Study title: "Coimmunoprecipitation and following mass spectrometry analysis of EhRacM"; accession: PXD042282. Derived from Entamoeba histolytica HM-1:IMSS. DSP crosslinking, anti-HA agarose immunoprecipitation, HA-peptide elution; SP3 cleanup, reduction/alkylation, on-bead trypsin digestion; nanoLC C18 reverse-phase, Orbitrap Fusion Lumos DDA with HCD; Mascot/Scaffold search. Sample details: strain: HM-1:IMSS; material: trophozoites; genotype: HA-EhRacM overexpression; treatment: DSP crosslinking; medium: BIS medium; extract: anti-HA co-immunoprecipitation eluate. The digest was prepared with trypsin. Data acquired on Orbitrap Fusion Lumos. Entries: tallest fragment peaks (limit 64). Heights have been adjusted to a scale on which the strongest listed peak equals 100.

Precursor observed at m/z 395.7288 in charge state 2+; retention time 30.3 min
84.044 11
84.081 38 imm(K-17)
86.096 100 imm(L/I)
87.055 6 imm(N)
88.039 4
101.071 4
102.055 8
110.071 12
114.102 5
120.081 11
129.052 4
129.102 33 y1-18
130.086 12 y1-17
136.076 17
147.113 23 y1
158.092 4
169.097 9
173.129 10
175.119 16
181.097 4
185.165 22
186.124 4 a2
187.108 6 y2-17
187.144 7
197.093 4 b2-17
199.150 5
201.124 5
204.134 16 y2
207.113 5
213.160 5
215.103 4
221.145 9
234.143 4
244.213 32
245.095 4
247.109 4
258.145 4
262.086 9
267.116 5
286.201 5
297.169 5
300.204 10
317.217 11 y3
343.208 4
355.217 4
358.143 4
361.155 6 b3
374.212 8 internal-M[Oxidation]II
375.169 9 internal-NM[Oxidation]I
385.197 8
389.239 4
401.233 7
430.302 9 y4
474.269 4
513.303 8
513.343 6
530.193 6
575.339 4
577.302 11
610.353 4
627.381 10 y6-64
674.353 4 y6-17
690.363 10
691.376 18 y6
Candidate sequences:
1. VNM[Oxidation]IIGK (99%)
Modifications: oxidation on M3; Formula: C34H63N9O10S; Monoisotopic mass: 789.4419 Da; Cleavages seen: 5 of 6; Protein match: Short chain dehydrogenase family protein (EHI_158310, C4M2F0); Position in protein: 75-81; Protein's organism: Entamoeba histolytica; Observed mass: 789.443 Da; Residues whose order the peaks leave open: N2-M3